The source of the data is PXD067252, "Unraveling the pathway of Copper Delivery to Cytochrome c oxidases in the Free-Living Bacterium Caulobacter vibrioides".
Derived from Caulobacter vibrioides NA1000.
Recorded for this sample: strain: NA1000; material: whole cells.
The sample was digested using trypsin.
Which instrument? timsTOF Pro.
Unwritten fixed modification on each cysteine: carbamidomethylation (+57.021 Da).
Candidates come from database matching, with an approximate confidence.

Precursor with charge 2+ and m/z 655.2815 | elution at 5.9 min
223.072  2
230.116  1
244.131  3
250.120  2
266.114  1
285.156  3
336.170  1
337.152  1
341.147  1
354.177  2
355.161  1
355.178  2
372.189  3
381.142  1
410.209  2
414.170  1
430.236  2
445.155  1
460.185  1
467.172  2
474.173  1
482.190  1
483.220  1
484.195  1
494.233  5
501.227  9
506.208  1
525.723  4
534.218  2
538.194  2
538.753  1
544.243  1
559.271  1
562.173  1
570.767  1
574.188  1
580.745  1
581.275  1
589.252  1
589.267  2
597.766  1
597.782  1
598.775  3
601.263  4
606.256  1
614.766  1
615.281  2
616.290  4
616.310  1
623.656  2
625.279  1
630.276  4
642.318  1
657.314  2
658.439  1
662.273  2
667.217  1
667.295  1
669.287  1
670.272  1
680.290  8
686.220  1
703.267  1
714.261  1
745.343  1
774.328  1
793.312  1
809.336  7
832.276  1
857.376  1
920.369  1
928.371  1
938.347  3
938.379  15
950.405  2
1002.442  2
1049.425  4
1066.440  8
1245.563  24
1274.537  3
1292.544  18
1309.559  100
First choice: DKQEEGEEM[Oxidation]AK
Confidence in the match: 99%
Modified residues: oxidation on M9; Chemical formula: C51H84N14O24S; Error: -1.5 ppm; Bonds covered: 6 of 10; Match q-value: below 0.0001; Source protein: Acyl-CoA dehydrogenase (CCNA_01368, A0A0H3C7R5); Protein positions: 30-40; Protein's organism: Caulobacter vibrioides; Order taken from the database: G6-E7, E8-K11
Annotation: 494.233: y4; 680.290: y6; 809.336: y7; 938.379: y8; 1066.440: y9; 597.766: y10++; 244.131: b2; 372.189: b3; 501.227: b4; 630.276: b5; 559.271: y5-CH4SO; 606.256: y5-NH3; 662.273: y6-H2O; 745.343: y7-CH4SO; 920.369: y8-H2O; 1002.442: y9-CH4SO; 1049.425: y9-NH3; 589.252: y10-NH3++; 354.177: b3-H2O; 355.161: b3-NH3; 483.220: b4-H2O; 669.287: b6-H2O; 670.272: b6-NH3; 928.371: b8-NH3; 538.194: b9-NH3++; 1309.559: parent; 445.155: int(EEGE)